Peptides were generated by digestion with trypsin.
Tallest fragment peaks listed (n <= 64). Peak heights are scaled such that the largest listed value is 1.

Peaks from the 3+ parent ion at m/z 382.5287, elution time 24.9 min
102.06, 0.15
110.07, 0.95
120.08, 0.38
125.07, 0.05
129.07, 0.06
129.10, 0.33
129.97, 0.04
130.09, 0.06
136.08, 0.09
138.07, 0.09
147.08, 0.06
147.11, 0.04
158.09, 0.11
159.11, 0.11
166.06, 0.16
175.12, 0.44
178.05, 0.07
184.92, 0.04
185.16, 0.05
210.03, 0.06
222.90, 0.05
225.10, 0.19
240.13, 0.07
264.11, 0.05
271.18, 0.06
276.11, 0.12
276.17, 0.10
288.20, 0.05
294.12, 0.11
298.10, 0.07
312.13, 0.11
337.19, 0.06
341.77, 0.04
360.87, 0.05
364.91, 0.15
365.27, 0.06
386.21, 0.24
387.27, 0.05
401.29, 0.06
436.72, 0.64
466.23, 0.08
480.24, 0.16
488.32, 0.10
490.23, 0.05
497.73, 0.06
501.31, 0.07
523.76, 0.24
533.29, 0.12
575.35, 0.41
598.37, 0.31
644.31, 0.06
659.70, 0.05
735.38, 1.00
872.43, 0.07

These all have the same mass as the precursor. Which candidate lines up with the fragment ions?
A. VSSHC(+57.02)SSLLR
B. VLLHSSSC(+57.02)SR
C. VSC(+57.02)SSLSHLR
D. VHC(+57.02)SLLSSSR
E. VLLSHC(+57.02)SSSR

A; VSSHC(+57.02)SSLLR.

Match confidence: very high, 99%
Matched peaks: 110.07: H immonium, 158.09: y1-NH3, 159.11: a2, 175.12: y1, 225.10: int. SH, 271.18: y2-NH3, 288.20: y2, 294.12: int. SSH-H2O, 298.10: int. HC(+57.02), 312.13: int. SSH, 401.29: y3, 436.72: y7^2, 480.24: y8^2, 488.32: y4, 523.76: y9^2, 575.35: y5, 735.38: y6, 872.43: y7